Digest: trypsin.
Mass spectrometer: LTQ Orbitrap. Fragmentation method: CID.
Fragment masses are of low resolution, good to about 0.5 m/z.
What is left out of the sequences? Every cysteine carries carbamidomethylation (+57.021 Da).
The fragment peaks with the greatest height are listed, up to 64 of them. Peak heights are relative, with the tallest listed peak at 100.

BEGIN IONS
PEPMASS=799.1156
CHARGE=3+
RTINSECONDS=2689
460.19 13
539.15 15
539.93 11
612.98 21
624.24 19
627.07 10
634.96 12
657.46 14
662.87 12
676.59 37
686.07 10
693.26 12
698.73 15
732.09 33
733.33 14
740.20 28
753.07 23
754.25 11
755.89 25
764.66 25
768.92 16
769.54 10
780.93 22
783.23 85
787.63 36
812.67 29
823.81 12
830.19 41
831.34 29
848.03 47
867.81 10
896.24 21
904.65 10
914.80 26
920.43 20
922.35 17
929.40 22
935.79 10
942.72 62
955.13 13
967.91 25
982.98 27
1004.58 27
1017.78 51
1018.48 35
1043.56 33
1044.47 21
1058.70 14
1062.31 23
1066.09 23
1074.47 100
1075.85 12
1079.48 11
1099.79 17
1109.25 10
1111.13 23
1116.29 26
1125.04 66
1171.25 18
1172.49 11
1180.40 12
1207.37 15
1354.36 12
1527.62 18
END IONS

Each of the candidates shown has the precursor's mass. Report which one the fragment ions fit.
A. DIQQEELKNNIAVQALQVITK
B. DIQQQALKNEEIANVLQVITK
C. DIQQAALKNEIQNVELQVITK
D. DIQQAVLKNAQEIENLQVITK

C (DIQQAALKNEIQNVELQVITK).

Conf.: 99%
Interpreted peaks:
* 460.19 = y4
* 539.15 = b5-NH3
* 612.98 = b11^2
* 627.07 = b6
* 676.59 = b12^2
* 740.20 = b7
* 764.66 = y13^2
* 783.23 = b14^2
* 830.19 = y7
* 831.34 = y7 M+1
* 848.03 = b15^2
* 904.65 = b16^2
* 920.43 = y16^2
* 929.40 = y8
* 1017.78 = b18^2
* 1043.56 = y9
* 1044.47 = y9 M+1
* 1074.47 = b19^2
* 1125.04 = b20^2
* 1527.62 = y13